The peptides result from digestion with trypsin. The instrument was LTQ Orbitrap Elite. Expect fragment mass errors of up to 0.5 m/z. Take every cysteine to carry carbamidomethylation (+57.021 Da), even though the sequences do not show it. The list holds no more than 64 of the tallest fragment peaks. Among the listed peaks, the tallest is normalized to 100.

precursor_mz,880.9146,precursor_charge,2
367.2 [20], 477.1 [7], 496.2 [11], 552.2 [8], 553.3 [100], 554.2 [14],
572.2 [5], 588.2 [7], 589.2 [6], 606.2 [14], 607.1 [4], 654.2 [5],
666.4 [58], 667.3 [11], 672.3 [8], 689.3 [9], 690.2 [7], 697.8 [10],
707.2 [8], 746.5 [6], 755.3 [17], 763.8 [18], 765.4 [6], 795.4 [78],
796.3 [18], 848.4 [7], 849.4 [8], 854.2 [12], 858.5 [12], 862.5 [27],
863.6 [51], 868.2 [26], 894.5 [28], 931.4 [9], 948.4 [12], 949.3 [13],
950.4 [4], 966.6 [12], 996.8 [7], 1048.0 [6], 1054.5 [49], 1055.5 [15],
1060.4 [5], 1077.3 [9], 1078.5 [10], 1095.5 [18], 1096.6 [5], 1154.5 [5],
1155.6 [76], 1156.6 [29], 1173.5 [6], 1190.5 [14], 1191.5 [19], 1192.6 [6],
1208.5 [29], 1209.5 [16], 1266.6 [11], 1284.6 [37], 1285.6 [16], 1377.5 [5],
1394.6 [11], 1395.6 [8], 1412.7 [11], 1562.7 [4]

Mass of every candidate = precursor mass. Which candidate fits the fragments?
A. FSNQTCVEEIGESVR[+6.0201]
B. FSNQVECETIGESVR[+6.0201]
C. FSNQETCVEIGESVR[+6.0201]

FSNQETCVEIGESVR[+6.0201], labeled C.

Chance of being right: 99%
Ions assigned: y3 at 367.2, b4 at 477.1, y4 at 496.2, y5 at 553.3, y5 iso1 at 554.2, b5-H2O at 588.2, b5 at 606.2, b5 iso1 at 607.1, y6 at 666.4, y6 iso1 at 667.3, b6-H2O at 689.3, b6 at 707.2, y13 2+ at 763.8, y7 at 795.4, y7 iso1 at 796.3, b7-H2O at 849.4, y8 at 894.5, b8-H2O at 948.4, b8-NH3 at 949.3, b8-NH3 iso1 at 950.4, y9 at 1054.5, y9 iso1 at 1055.5, b9-NH3 at 1078.5, b9 at 1095.5, b9 iso1 at 1096.6, y10 at 1155.6, y10 iso1 at 1156.6, b10-H2O at 1190.5, b10-NH3 at 1191.5, b10-NH3 iso1 at 1192.6, b10 at 1208.5, b10 iso1 at 1209.5, y11-H2O at 1266.6, y11 at 1284.6, y11 iso1 at 1285.6, b12-NH3 at 1377.5, b12 at 1394.6, y12 at 1412.7, b14-H2O at 1562.7